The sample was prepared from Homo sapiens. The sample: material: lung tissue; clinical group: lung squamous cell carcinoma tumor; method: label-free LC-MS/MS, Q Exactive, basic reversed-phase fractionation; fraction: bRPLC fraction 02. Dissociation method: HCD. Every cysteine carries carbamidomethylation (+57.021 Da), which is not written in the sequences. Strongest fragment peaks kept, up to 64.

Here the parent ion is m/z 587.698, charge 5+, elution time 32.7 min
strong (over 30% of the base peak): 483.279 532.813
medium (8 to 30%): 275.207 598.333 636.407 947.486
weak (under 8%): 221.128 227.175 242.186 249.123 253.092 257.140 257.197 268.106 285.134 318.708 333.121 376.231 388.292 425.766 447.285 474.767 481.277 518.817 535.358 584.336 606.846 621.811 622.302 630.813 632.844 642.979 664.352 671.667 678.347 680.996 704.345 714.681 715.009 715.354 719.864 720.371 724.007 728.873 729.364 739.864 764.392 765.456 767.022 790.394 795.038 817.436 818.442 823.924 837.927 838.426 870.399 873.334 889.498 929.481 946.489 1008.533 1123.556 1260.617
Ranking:
1) RLVRPEVDVMCTAFHDNEETFLKK	99%
Chemical formula: C128H204N36O39S2
Theoretical neutral mass: 2933.4528 Da
Intensity explained: 81%
Backbone bonds with an ion: 17 of 23
Source protein: Albumin (ALB, P02768)
Position in protein: 138-161
Organism: Homo sapiens
Order taken from the database: R1-E6
Peak identities:
- 483.279: b(8) 2+
- 532.813: b(9) 2+
- 598.333: b(10) 2+
- 275.207: y(2)
- 636.407: y(5)
- 285.134: FH internal
- 388.292: y(3)
- 630.813: y(10) 2+
- 535.358: y(4)
- 678.347: b(11) 2+
- 724.007: b(18) 3+
- 1123.556: y(9)
- 838.426: b(14) 2+ isotope
- 790.394: y(13) 2+
- 680.996: b(17) 3+
- 642.979: b(16) 3+
- 837.927: b(14) 2+
- 242.186: LK internal
- 764.392: b(13) 2+
- 870.399: y(14) 2+
- 739.864: y(12) 2+
- 376.231: b(6) 2+
- 704.345: y(11) 2+
- 221.128: TF-CO internal
- 474.767: b(8)-NH3 2+
- 249.123: TF internal
- 425.766: b(7) 2+
- 728.873: b(12) 2+
- 1260.617: y(10)
- 1008.533: y(8)
- 720.371: b(12)-H2O 2+ isotope
- 253.092: HD internal
- 767.022: b(19) 3+
- 622.302: y(10)-NH3 2+
- 765.456: y(6)
- 257.197: y(2)-H2O
- 719.864: b(12)-H2O 2+
- 257.140: FH-CO internal
- 318.708: y(5) 2+
- 333.121: CTA internal
- 621.811: y(10)-H2O 2+